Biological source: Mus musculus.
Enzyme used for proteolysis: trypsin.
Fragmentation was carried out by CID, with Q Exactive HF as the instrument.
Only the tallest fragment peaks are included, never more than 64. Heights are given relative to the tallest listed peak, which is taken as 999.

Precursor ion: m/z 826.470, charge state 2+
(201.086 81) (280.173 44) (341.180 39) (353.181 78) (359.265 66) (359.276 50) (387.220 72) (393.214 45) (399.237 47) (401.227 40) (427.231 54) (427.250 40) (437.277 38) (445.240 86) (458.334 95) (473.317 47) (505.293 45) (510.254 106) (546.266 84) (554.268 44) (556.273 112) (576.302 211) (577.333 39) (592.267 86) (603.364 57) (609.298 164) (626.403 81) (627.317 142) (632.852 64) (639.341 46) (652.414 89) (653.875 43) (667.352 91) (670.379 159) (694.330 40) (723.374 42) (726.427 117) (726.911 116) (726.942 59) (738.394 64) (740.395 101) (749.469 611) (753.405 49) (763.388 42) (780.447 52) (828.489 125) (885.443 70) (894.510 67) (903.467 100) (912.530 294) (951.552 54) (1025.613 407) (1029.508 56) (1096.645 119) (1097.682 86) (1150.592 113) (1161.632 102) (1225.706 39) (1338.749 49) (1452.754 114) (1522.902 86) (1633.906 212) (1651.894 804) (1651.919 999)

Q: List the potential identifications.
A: EALGGQALYPH[Carbamidomethyl]VLVK
Probability correct: 0.90
Competing matches: -

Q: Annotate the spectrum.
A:
* 201.086 = b2
* 353.181 = b4-H2O
* 359.265 = y3
* 458.334 = y4
* 556.273 = b6
* 603.364 = int PH[Carbamidomethyl]VLV
* 609.298 = b7-H2O
* 627.317 = b7
* 632.852 = y11-NH3²⁺
* 652.414 = y5
* 723.374 = b8-NH3
* 726.427 = y13²⁺
* 740.395 = b8
* 749.469 = y6
* 753.405 = b14²⁺
* 885.443 = b9-H2O
* 903.467 = b9
* 912.530 = y7
* 1025.613 = y8
* 1096.645 = y9
* 1338.749 = y12
* 1651.919 = prec

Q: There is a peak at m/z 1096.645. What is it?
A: m/z 1096.645 = y9; the last 9 residues (ALYPHVLVK), charge 1+.

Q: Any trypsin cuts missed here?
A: None present.

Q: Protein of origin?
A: Heterogeneous nuclear ribonucleoprotein U-like protein 1 (Hnrnpul1, Q8VDM6), residues 362 to 376.